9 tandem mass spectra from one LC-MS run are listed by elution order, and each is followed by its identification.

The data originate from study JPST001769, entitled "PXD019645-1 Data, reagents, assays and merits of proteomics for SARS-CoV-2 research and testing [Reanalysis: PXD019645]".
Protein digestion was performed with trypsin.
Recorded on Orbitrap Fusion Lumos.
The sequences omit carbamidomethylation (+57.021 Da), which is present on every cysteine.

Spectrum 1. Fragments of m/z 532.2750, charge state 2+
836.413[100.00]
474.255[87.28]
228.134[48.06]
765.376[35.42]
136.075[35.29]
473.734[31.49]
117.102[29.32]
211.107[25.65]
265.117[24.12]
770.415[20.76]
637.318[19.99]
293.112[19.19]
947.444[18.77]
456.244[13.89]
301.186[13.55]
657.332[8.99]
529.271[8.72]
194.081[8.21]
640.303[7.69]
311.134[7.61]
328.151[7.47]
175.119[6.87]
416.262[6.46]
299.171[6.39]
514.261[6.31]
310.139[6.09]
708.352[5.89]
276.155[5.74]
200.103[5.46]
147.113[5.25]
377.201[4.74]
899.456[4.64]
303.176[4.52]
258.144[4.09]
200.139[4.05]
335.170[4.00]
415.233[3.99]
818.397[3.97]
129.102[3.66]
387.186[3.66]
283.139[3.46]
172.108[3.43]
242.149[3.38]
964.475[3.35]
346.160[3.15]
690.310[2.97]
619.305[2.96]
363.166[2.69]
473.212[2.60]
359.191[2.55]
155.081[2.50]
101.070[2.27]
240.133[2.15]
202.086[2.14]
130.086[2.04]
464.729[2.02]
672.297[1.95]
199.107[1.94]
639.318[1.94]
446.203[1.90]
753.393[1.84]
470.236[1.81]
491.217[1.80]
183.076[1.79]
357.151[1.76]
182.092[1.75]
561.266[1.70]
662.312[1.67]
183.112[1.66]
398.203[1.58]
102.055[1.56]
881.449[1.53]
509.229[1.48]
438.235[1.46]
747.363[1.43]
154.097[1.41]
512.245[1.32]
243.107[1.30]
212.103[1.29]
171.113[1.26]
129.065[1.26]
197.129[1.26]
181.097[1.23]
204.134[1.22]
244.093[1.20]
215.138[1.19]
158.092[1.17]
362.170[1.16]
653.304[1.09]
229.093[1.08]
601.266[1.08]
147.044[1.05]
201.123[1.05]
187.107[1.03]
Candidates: {"VQAGAYPTEK": 0.99}
Mods: none
Elemental formula: C47H74N12O16
Intensity explained: 66%
Bond coverage: 9 of 9
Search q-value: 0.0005
Neutral mass: 1062.535 Da
Peak identities:
* 101.070 = immonium Q
* 102.055 = immonium E
* 129.065 = int(AG)
* 129.102 = y1-H2O+
* 130.086 = y1-NH3+
* 136.075 = immonium Y
* 147.113 = y1+
* 171.113 = int(PT-CO)
* 172.108 = int(QA-CO)
* 181.097 = int(PT-H2O)
* 199.107 = int(PT)
* 200.103 = int(QA)
* 200.139 = a2+
* 211.107 = b2-NH3+
* 228.134 = b2+
* 258.144 = y2-H2O+
* 276.155 = y2+
* 299.171 = b3+
* 310.139 = int(PTE-H2O)
* 328.151 = int(PTE)
* 359.191 = y3-H2O+
* 362.170 = int(YPT)
* 363.166 = int(AGAY)
* 377.201 = y3+
* 456.244 = y4-H2O+
* 473.734 = y9-H2O++
* 474.255 = y4+
* 619.305 = y5-H2O+
* 637.318 = y5+
* 708.352 = y6+
* 747.363 = y7-H2O+
* 765.376 = y7+
* 818.397 = y8-H2O+
* 836.413 = y8+
* 947.444 = y9-NH3+
* 964.475 = y9+

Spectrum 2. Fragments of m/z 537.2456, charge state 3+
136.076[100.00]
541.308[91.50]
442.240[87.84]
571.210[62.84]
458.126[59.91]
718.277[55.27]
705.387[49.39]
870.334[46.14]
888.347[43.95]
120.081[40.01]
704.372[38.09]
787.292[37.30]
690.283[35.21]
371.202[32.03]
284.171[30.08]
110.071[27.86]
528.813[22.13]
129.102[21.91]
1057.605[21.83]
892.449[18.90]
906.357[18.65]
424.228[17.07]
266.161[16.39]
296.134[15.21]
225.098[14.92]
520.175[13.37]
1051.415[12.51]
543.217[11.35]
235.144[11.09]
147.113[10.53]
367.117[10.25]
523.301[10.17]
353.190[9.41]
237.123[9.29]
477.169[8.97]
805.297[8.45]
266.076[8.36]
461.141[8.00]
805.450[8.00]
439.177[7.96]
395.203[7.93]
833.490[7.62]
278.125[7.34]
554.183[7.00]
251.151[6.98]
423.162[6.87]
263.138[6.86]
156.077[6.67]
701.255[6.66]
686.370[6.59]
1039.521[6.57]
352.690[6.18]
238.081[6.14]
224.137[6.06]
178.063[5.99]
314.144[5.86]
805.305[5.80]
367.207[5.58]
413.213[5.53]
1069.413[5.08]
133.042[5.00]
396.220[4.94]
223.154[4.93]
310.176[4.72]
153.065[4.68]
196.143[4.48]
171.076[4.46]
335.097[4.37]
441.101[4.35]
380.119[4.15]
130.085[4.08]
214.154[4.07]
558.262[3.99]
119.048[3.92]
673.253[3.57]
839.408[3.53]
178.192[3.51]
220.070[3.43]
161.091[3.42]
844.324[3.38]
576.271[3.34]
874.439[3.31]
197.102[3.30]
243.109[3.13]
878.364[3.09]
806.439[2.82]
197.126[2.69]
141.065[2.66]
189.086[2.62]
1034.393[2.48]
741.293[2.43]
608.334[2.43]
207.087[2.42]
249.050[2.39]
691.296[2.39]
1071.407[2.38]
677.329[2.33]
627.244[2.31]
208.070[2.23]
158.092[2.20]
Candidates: {"CCHLFSTYVASHK": 0.99}
Mods: only the fixed ones
Elemental formula: C70H104N20O20S2
Intensity explained: 72%
Bond coverage: 10 of 12
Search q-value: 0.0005
Neutral mass: 1608.715 Da
Peak identities:
* 110.071 = immonium H
* 120.081 = immonium F
* 129.102 = y1-H2O+
* 130.085 = y1-NH3+
* 133.042 = a1+
* 136.076 = immonium Y
* 147.113 = y1+
* 161.091 = int(ST-CO)
* 171.076 = int(ST-H2O)
* 189.086 = int(ST)
* 197.102 = int(SH-CO)
* 207.087 = int(SH-H2O)
* 223.154 = int(HL-CO)
* 225.098 = int(SH)
* 235.144 = int(YV-CO)
* 251.151 = int(HL)
* 263.138 = int(YV)
* 266.161 = y2-H2O+
* 278.125 = int(ASH-H2O)
* 284.171 = y2+
* 296.134 = int(ASH)
* 352.690 = y6++
* 353.190 = y3-H2O+
* 371.202 = y3+
* 395.203 = int(VASH)
* 424.228 = y4-H2O+
* 442.240 = y4+
* 458.126 = b3+
* 523.301 = y5-H2O+
* 541.308 = y5+
* 543.217 = a4+
* 571.210 = b4+
* 690.283 = a5+
* 704.372 = y6+
* 718.277 = b5+
* 787.292 = b6-H2O+
* 805.305 = b6+
* 874.439 = y8-H2O+
* 878.364 = a7+
* 888.347 = b7-H2O+
* 892.449 = y8+
* 906.357 = b7+
* 1039.521 = y9+
* 1051.415 = b8-H2O+
* 1069.413 = b8+

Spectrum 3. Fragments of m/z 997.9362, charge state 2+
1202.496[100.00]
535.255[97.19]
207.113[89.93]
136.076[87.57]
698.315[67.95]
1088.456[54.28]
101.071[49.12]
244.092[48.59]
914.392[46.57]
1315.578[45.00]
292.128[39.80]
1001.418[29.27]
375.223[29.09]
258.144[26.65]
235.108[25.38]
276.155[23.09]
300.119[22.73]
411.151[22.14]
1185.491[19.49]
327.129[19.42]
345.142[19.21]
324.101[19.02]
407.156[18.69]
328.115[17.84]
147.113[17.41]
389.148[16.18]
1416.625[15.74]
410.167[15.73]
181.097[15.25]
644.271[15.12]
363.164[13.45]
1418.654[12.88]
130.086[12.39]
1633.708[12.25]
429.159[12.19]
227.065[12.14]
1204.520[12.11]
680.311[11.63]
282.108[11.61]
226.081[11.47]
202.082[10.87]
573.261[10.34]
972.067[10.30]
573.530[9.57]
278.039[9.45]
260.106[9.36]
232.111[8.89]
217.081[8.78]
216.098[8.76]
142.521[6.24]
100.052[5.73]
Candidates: {"AYQDTTLNSSSEYCVEK": 0.99}
Mods: only the fixed ones
Elemental formula: C83H127N21O34S
Intensity explained: 80%
Bond coverage: 13 of 16
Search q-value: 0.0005
Neutral mass: 1993.858 Da
Peak identities:
* 101.071 = immonium Q
* 130.086 = y1-NH3+
* 136.076 = immonium Y
* 147.113 = y1+
* 202.082 = int(NS)
* 207.113 = a2+
* 216.098 = int(QD-CO)
* 217.081 = int(DT)
* 232.111 = int(CV-CO)
* 235.108 = b2+
* 244.092 = int(QD)
* 258.144 = y2-H2O+
* 260.106 = int(CV)
* 276.155 = y2+
* 292.128 = int(YQ)
* 324.101 = int(YC)
* 327.129 = int(QDT-H2O)
* 345.142 = int(QDT)
* 363.164 = b3+
* 375.223 = y3+
* 389.148 = int(CVE)
* 407.156 = int(YQD)
* 535.255 = y4+
* 680.311 = y5-H2O+
* 698.315 = y5+
* 914.392 = y7+
* 1001.418 = y8+
* 1088.456 = y9+
* 1202.496 = y10+
* 1315.578 = y11+
* 1416.625 = y12+

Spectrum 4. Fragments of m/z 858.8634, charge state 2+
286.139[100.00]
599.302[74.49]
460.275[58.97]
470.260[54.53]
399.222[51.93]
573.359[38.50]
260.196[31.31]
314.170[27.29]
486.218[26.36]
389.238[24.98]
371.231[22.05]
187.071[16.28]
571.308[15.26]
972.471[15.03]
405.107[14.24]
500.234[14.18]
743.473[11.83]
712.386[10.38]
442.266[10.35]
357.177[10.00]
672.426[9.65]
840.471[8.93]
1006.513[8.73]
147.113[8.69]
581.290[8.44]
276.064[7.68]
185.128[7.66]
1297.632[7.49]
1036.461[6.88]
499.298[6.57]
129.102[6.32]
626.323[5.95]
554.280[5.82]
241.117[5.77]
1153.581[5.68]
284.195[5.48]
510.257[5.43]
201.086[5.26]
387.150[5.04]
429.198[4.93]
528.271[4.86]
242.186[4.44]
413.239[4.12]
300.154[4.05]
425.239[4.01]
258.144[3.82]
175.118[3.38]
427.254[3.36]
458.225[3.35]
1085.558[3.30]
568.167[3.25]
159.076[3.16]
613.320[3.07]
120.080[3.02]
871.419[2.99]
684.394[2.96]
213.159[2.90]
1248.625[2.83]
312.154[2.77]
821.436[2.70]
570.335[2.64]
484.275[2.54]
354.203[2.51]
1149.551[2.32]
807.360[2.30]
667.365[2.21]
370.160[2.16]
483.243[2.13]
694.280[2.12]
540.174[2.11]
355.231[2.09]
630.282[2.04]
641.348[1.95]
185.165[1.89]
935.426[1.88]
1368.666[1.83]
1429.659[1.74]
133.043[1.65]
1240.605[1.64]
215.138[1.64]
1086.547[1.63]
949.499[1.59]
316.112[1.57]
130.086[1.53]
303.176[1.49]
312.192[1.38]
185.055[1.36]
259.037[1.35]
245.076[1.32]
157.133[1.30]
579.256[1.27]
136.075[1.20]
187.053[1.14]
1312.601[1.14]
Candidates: {"CDEYITQLDEM[+15.9949]QR": 0.90}
Mods: oxidation on M11
Elemental formula: C69H109N19O28S2
Intensity explained: 9%
Bond coverage: 10 of 12
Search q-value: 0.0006
Neutral mass: 1715.712 Da
Peak identities:
* 133.043 = a1+
* 136.075 = immonium Y
* 175.118 = y1+
* 276.064 = b2+
* 303.176 = y2+
* 405.107 = b3+
* 540.174 = a4+
* 568.167 = b4+
* 579.256 = y4+
* 630.282 = y5-CH4SO+
* 694.280 = y5+
* 807.360 = y6+
* 871.419 = y7-CH4SO+
* 935.426 = y7+
* 972.471 = y8-CH4SO+
* 1036.461 = y8+
* 1085.558 = y9-CH4SO+
* 1149.551 = y9+
* 1312.601 = y10+

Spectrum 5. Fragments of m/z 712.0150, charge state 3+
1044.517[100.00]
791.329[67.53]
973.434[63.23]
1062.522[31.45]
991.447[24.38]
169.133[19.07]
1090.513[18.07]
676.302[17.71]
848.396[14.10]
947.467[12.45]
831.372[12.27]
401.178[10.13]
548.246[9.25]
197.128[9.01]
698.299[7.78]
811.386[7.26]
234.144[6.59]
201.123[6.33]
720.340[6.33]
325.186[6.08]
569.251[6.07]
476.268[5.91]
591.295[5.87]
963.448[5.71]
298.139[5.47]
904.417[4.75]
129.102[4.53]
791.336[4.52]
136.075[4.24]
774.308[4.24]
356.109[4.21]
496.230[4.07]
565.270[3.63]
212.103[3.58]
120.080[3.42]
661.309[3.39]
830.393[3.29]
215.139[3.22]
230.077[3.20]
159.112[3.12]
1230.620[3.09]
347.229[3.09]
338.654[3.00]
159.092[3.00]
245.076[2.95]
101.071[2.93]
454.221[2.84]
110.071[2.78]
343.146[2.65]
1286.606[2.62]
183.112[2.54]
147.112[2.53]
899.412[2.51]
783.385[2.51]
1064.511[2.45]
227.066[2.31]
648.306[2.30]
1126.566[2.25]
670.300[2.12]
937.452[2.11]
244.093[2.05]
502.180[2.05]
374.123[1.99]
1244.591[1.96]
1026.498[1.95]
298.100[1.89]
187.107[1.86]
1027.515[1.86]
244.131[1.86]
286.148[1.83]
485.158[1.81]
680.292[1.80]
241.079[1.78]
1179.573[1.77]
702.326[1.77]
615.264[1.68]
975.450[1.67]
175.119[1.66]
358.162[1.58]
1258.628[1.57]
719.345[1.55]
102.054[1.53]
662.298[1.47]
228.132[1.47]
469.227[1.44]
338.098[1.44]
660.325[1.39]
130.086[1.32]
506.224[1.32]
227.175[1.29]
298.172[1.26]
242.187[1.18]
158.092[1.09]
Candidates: {"REDFQDISVPVQEDELSK": 0.99}
Mods: none
Elemental formula: C91H144N24O35
Intensity explained: 84%
Bond coverage: 16 of 17
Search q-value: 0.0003
Neutral mass: 2133.023 Da
Peak identities:
* 101.071 = immonium Q
* 102.054 = immonium E
* 120.080 = immonium F
* 129.102 = y1-H2O+
* 130.086 = y1-NH3+
* 147.112 = y1+
* 159.112 = int(SV-CO)
* 169.133 = int(VP-CO)
* 183.112 = int(IS-H2O)
* 187.107 = int(SV)
* 197.128 = int(VP)
* 201.123 = int(IS)
* 227.066 = int(ED-H2O)
* 228.132 = int(VQ)
* 234.144 = y2+
* 244.093 = int(QD)
* 245.076 = int(ED)
* 286.148 = b2+
* 325.186 = int(PVQ)
* 338.654 = b5++
* 347.229 = y3+
* 358.162 = int(DEL)
* 401.178 = b3+
* 476.268 = y4+
* 496.230 = b8++
* 502.180 = int(QEDE)
* 548.246 = b4+
* 569.251 = int(PVQED)
* 591.295 = y5+
* 648.306 = a5+
* 676.302 = b5+
* 698.299 = int(PVQEDE)
* 702.326 = y6-H2O+
* 720.340 = y6+
* 774.308 = b6-NH3+
* 791.329 = b6+
* 830.393 = y7-H2O+
* 831.372 = y7-NH3+
* 848.396 = y7+
* 904.417 = b7+
* 947.467 = y8+
* 963.448 = a8+
* 973.434 = b8-H2O+
* 991.447 = b8+
* 1026.498 = y9-H2O+
* 1044.517 = y9+
* 1062.522 = a9+
* 1090.513 = b9+
* 1126.566 = y10-NH3+
* 1230.620 = y11+

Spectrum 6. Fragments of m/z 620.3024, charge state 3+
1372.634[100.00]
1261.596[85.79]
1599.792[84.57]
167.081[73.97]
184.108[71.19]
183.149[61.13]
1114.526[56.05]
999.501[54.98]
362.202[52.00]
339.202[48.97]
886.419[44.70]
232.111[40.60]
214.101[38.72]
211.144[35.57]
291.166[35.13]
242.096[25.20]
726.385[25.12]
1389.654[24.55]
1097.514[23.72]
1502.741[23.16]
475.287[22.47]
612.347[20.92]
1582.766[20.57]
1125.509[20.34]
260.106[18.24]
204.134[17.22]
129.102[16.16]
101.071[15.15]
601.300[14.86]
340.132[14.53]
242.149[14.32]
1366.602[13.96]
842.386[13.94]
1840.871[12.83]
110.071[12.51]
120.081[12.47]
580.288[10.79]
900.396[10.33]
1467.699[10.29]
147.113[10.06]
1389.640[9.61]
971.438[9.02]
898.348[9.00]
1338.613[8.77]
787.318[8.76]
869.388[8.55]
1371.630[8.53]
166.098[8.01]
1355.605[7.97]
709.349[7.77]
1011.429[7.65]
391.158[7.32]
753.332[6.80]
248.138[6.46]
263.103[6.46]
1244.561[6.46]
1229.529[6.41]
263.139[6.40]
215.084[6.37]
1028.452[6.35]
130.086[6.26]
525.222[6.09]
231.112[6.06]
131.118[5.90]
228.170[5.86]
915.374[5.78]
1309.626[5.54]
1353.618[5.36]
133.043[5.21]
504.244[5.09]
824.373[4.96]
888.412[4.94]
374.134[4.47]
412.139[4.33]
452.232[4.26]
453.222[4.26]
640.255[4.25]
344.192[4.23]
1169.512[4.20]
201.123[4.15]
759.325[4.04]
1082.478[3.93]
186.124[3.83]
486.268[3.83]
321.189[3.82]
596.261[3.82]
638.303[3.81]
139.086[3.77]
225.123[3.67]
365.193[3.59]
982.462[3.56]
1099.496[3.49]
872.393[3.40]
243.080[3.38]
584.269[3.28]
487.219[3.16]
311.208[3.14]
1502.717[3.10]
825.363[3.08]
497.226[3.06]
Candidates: {"QMPLQFDLCNHIASGK": 0.99}
Mods: only the fixed ones
Elemental formula: C80H127N23O24S2
Intensity explained: 69%
Bond coverage: 14 of 15
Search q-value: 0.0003
Neutral mass: 1857.885 Da
Peak identities:
* 101.071 = a1+
* 110.071 = immonium H
* 120.081 = immonium F
* 129.102 = y1-H2O+
* 130.086 = y1-NH3+
* 133.043 = immonium C(cam)
* 147.113 = y1+
* 183.149 = int(PL-CO)
* 186.124 = y2-H2O+
* 204.134 = y2+
* 211.144 = int(PL)
* 232.111 = a2+
* 242.096 = b2-H2O+
* 242.149 = int(LQ)
* 243.080 = b2-NH3+
* 260.106 = b2+
* 263.103 = int(FD)
* 291.166 = y3+
* 339.202 = int(PLQ)
* 340.132 = b3-NH3+
* 344.192 = y4-H2O+
* 362.202 = y4+
* 365.193 = int(NHI)
* 391.158 = int(QFD)
* 412.139 = int(CNH)
* 452.232 = b4-H2O+
* 475.287 = y5+
* 486.268 = int(PLQF)
* 504.244 = int(LQFD)
* 525.222 = int(LCNH)
* 580.288 = b5-H2O+
* 601.300 = int(PLQFD)
* 612.347 = y6+
* 726.385 = y7+
* 842.386 = b7-H2O+
* 869.388 = y8-NH3+
* 886.419 = y8+
* 999.501 = y9+
* 1114.526 = y10+
* 1244.561 = y11-NH3+
* 1261.596 = y11+
* 1366.602 = b11-H2O+
* 1372.634 = y12-NH3+
* 1389.654 = y12+
* 1502.741 = y13+
* 1582.766 = y14-NH3+
* 1599.792 = y14+

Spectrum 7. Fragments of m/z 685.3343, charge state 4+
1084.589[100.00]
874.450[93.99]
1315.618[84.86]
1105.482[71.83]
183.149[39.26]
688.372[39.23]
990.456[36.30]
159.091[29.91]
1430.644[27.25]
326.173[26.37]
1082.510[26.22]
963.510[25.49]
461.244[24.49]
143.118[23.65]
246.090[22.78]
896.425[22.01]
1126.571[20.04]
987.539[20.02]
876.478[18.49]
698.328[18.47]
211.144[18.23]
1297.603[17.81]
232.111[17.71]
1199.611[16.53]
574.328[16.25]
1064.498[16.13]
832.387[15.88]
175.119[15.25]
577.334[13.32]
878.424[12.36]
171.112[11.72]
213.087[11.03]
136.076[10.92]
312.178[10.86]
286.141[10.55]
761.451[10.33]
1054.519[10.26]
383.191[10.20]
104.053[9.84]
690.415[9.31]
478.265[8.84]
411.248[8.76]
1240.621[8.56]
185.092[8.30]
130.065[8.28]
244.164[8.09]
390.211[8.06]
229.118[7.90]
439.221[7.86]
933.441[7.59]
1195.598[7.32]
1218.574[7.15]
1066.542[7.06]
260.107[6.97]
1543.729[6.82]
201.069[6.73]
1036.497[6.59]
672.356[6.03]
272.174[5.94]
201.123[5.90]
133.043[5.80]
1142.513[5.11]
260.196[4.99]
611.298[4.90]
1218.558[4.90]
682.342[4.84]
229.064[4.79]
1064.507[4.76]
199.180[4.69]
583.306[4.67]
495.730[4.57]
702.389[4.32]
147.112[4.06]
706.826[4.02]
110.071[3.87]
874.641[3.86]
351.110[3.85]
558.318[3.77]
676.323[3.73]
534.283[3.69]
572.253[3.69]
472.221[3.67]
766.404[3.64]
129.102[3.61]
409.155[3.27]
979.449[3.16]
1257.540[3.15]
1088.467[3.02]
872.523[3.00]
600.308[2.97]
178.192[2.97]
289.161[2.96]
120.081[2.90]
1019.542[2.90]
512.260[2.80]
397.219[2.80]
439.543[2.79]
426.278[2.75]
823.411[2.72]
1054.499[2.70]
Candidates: {"CVLTHSPTWIIDPIDGTCNFVHR": 0.99}
Mods: only the fixed ones
Elemental formula: C121H184N34O35S2
Intensity explained: 43%
Bond coverage: 18 of 22
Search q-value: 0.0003
Neutral mass: 2737.308 Da
Peak identities:
* 110.071 = immonium H
* 120.081 = immonium F
* 133.043 = a1+
* 159.091 = immonium W
* 175.119 = y1+
* 232.111 = a2+
* 260.107 = b2+
* 286.141 = int(SPT)
* 312.178 = y2+
* 326.173 = int(IDP)
* 383.191 = int(PIDG)
* 411.248 = y3+
* 472.221 = int(SPTW)
* 495.730 = y8++
* 558.318 = y4+
* 611.298 = b5+
* 672.356 = y5+
* 698.328 = b6+
* 706.826 = y12-H2O++
* 832.387 = y6+
* 878.424 = b8-H2O+
* 896.425 = b8+
* 933.441 = y7+
* 990.456 = y8+
* 1054.519 = a9+
* 1064.498 = b9-H2O+
* 1064.507 = y18++
* 1082.510 = b9+
* 1088.467 = y9-NH3+
* 1105.482 = y9+
* 1195.598 = b10+
* 1218.574 = y10+
* 1297.603 = y11-H2O+
* 1315.618 = y11+
* 1430.644 = y12+
* 1543.729 = y13+

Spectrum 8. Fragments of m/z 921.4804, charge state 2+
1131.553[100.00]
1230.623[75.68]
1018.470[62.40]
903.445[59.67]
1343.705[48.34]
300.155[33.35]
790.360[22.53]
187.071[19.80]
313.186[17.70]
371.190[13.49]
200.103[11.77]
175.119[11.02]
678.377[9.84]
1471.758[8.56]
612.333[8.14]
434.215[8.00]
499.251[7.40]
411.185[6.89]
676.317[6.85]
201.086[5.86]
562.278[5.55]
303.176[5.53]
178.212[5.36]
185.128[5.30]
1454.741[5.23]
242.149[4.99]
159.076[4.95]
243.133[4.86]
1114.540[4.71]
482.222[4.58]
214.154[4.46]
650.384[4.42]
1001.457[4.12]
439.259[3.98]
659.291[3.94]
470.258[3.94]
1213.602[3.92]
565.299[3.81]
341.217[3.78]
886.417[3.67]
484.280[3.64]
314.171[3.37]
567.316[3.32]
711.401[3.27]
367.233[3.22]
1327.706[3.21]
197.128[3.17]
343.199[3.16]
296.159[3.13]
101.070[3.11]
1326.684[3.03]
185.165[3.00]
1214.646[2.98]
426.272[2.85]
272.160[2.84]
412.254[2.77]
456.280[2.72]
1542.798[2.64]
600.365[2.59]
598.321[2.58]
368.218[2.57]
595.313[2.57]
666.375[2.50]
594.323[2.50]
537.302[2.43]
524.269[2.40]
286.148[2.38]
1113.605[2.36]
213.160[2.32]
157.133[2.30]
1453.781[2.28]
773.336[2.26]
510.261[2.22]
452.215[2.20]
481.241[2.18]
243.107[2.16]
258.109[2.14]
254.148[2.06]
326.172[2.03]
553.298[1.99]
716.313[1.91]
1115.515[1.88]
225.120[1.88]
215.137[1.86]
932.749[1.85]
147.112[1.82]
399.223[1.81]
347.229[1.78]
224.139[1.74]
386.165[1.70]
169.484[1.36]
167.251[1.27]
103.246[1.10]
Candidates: {"GELAQLVIDLNNQMQR": 0.99}
Mods: none
Elemental formula: C77H132N24O26S
Intensity explained: 83%
Bond coverage: 14 of 15
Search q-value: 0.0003
Neutral mass: 1840.946 Da
Peak identities:
* 101.070 = immonium Q
* 157.133 = int(LA-CO)
* 159.076 = a2+
* 175.119 = y1+
* 185.128 = int(LA)
* 185.165 = int(LV-CO)
* 187.071 = b2+
* 200.103 = int(AQ)
* 213.160 = int(LV)
* 214.154 = int(QL-CO)
* 215.137 = int(EL-CO)
* 225.120 = int(EL-H2O)
* 242.149 = int(QL)
* 243.107 = int(NQ)
* 243.133 = int(EL)
* 272.160 = a3+
* 286.148 = y2-NH3+
* 296.159 = int(ELA-H2O)
* 300.155 = b3+
* 303.176 = y2+
* 313.186 = int(LAQ)
* 314.171 = int(ELA)
* 341.217 = int(QLV)
* 343.199 = a4+
* 371.190 = b4+
* 412.254 = int(AQLV)
* 426.272 = int(LAQL)
* 434.215 = y3+
* 481.241 = b5-H2O+
* 482.222 = b5-NH3+
* 499.251 = b5+
* 562.278 = y4+
* 594.323 = b6-H2O+
* 612.333 = b6+
* 659.291 = y5-NH3+
* 676.317 = y5+
* 711.401 = b7+
* 773.336 = y6-NH3+
* 790.360 = y6+
* 886.417 = y7-NH3+
* 903.445 = y7+
* 1018.470 = y8+
* 1131.553 = y9+
* 1213.602 = y10-NH3+
* 1230.623 = y10+
* 1326.684 = y11-NH3+
* 1343.705 = y11+
* 1454.741 = y12-NH3+
* 1471.758 = y12+
* 1542.798 = y13+

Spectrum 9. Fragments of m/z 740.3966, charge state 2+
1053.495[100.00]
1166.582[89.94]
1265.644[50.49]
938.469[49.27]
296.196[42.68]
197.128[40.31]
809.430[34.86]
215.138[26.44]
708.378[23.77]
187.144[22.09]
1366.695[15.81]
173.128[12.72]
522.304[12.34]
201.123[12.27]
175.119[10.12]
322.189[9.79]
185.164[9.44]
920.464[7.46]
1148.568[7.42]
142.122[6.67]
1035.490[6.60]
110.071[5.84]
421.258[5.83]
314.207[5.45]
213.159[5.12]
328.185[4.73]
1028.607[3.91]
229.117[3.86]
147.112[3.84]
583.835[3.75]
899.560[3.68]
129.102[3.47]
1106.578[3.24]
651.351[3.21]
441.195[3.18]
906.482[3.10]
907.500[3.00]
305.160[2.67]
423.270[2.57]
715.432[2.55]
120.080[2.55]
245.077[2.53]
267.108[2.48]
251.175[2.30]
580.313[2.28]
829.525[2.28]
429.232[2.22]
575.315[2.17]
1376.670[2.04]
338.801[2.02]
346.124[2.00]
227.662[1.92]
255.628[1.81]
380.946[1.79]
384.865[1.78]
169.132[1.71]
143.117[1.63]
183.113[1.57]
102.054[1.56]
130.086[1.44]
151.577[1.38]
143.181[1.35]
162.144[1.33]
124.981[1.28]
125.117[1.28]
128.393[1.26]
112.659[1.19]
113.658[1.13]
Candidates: {"ITVLDETWTVFR": 0.99}
Mods: none
Elemental formula: C69H106N16O20
Intensity explained: 87%
Bond coverage: 11 of 11
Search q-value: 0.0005
Neutral mass: 1478.779 Da
Peak identities:
* 102.054 = immonium E
* 120.080 = immonium F
* 173.128 = int(TV-CO)
* 175.119 = y1+
* 183.113 = int(TV-H2O)
* 185.164 = int(VL-CO)
* 187.144 = a2+
* 197.128 = b2-H2O+
* 201.123 = int(TV)
* 213.159 = int(VL)
* 215.138 = b2+
* 229.117 = int(LD)
* 245.077 = int(DE)
* 296.196 = b3-H2O+
* 305.160 = y2-NH3+
* 314.207 = b3+
* 322.189 = y2+
* 328.185 = int(VLD)
* 346.124 = int(DET)
* 421.258 = y3+
* 429.232 = int(TVLD)
* 522.304 = y4+
* 708.378 = y5+
* 809.430 = y6+
* 920.464 = y7-H2O+
* 938.469 = y7+
* 1035.490 = y8-H2O+
* 1053.495 = y8+
* 1148.568 = y9-H2O+
* 1166.582 = y9+
* 1265.644 = y10+
* 1366.695 = y11+